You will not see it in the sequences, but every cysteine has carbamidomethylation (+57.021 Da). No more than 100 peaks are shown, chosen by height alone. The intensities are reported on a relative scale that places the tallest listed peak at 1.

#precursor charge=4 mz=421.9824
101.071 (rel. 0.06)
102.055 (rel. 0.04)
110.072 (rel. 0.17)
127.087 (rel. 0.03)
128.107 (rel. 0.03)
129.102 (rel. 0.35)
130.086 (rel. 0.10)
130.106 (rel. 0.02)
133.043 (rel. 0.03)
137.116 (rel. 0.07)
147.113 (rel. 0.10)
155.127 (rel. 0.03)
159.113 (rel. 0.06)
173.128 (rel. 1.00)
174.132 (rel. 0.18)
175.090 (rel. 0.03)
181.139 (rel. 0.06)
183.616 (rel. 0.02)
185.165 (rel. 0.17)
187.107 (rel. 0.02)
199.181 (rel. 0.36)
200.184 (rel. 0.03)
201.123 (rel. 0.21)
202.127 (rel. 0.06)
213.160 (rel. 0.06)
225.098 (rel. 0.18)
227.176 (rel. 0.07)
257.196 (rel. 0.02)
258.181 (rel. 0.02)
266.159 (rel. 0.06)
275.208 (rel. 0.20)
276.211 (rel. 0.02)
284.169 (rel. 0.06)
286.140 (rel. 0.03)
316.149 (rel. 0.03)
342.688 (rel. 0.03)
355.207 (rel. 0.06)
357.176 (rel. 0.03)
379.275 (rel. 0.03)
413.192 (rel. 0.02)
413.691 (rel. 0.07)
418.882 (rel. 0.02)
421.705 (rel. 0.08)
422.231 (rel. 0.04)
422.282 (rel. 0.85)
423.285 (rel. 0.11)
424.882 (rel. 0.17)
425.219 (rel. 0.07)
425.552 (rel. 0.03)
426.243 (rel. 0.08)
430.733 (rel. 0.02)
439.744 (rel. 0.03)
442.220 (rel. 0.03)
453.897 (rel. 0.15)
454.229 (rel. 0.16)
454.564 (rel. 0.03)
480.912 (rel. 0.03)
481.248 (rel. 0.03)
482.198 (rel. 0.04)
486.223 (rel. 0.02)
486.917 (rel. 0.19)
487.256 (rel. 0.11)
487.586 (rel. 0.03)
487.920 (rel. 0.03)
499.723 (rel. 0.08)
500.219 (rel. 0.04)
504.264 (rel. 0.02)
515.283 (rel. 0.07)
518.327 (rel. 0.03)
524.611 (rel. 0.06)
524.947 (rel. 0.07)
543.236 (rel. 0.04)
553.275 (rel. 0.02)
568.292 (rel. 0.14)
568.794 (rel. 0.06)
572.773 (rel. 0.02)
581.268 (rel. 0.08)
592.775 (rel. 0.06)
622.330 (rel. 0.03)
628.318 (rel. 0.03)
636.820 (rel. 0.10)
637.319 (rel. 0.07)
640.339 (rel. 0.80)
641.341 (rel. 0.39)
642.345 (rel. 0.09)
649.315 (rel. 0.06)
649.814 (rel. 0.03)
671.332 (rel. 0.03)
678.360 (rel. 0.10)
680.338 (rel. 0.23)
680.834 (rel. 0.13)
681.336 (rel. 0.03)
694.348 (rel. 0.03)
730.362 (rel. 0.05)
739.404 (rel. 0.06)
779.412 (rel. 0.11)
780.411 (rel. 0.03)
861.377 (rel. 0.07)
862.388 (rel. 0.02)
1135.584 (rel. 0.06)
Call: LLVSHGAEVTCKDKK
Match confidence: 99%
Modified residues: only the fixed ones | Calculated monoisotopic mass: 1683.8978 Da | Matched intensity: 39% | Bond coverage: 12 of 14 | Source protein: Serine/threonine-protein phosphatase 6 regulatory ankyrin repeat subunit A (ANKRD28, O15084)
Identified fragments:
imm(E): 102.055
imm(H): 110.072
y(1)-H2O: 129.102
y(1)-NH3: 130.086
y(1)-H2O isotope: 130.106
imm(C(cam)): 133.043
y(1): 147.113
y(3)-NH3 2+: 187.107
a(2): 199.181
a(2) isotope: 200.184
b(2): 227.176
y(2)-H2O: 257.196
y(2)-NH3: 258.181
y(2): 275.208
y(2) isotope: 276.211
int GAEV: 357.176
y(11) 3+: 424.882
y(11) 3+ isotope: 425.219
y(11) 3+ 2nd isotope: 425.552
y(7)-H2O 2+: 430.733
y(7) 2+: 439.744
y(12) 3+: 453.897
y(12) 3+ isotope: 454.229
y(12) 3+ 2nd isotope: 454.564
y(13) 3+: 486.917
y(13) 3+ isotope: 487.256
y(13) 3+ 2nd isotope: 487.586
y(13) 3+ 3rd isotope: 487.920
y(8) 2+: 504.264
y(4): 518.327
y(14) 3+: 524.611
y(14) 3+ isotope: 524.947
y(10) 2+: 568.292
y(10) 2+ isotope: 568.794
y(11) 2+: 636.820
y(11) 2+ isotope: 637.319
y(12)-H2O 2+: 671.332
y(5): 678.360
y(12) 2+: 680.338
y(12) 2+ isotope: 680.834
y(12) 2+ 2nd isotope: 681.336
y(6): 779.412
y(6) isotope: 780.411
y(10): 1135.584

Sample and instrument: Source species: Homo sapiens. Sample conditions: extract: whole proteome; method: triplex SILAC (light/medium/heavy), basic reversed-phase fractionation, Q Exactive; silac mix: light lenalidomide 1 uM, medium lenalidomide 10 uM, heavy DMSO; fraction: 04. Proteins were proteolysed with trypsin. How were the ions fragmented? By HCD.